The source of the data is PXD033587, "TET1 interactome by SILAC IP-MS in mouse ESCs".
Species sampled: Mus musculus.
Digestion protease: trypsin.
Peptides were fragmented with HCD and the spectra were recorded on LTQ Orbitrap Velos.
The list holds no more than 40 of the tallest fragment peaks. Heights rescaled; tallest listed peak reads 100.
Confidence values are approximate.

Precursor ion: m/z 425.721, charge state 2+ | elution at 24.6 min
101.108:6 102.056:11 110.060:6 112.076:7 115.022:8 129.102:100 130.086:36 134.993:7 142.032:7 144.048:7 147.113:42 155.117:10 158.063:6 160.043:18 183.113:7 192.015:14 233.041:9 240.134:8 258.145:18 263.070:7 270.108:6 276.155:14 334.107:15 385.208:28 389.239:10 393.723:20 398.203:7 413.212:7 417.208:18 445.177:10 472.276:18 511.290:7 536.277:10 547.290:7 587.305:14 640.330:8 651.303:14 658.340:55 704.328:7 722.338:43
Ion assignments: 101.108 is a1, 102.056 is immonium E, 129.102 is y1-H2O, 130.086 is y1-NH3, 147.113 is y1, 183.113 is b2-NH3, 258.145 is y2-H2O, 276.155 is y2, 334.107 is int ADM(ox), 389.239 is y3, 393.723 is prec-CH4SO²⁺, 398.203 is b4-CH4SO, 417.208 is prec-NH3²⁺, 445.177 is b4-NH3, 472.276 is y4-CH4SO, 511.290 is b5-CH4SO, 536.277 is y4, 587.305 is y5-CH4SO, 640.330 is b6-CH4SO, 651.303 is y5, 658.340 is y6-CH4SO, 704.328 is b6, 722.338 is y6
Candidate sequences: {"KADM(ox)LEK": "confident"}
Explained intensity: 75%
Bonds covered: 6 of 6
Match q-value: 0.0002
Neutral mass: 849.427 Da
Residues whose order the peaks leave open: none